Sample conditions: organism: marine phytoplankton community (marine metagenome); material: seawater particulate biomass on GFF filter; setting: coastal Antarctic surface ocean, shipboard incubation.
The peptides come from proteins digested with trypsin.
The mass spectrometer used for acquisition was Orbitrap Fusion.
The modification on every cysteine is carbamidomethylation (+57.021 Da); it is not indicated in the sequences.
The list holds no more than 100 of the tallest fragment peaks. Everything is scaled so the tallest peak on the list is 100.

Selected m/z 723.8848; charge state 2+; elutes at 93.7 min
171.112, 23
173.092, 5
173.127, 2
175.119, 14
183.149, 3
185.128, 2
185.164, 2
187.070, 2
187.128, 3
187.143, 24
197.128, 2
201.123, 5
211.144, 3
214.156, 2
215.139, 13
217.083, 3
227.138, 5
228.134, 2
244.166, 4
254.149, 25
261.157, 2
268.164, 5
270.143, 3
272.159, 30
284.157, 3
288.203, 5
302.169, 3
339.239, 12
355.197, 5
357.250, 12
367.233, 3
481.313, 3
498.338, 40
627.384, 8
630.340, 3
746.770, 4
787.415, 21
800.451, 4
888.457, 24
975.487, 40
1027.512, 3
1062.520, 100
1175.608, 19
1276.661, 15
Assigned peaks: y1 +R (175.119), y2 +L (288.203), y4 +PI (498.338), y5 +E (627.384), y6 +C (787.415), y7 +T (888.457), y8 +S (975.487), y9 +S (1062.520), y10 +L (1175.608), y11 +T (1276.661), b2 +VA (171.112), b3 +T (272.159), y4-NH3 (481.313), b3-H2O (254.149), b4-H2O (367.233), a3 (244.166), int AT (173.092), int LS-CO (173.127), int PI-CO (183.149), int TL-CO (187.143), int TL-H2O (197.128), int LS (201.123), int PI (211.144), int TL (215.139), int TLS-H2O (284.157), int TLS (302.169)
Ranked matches:
- VATLSSTCEPILR - confident
Calculated monoisotopic mass: 1445.7548 Da
Precursor mass error: +0.2 ppm
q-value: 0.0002
Observed mass: 1445.755 Da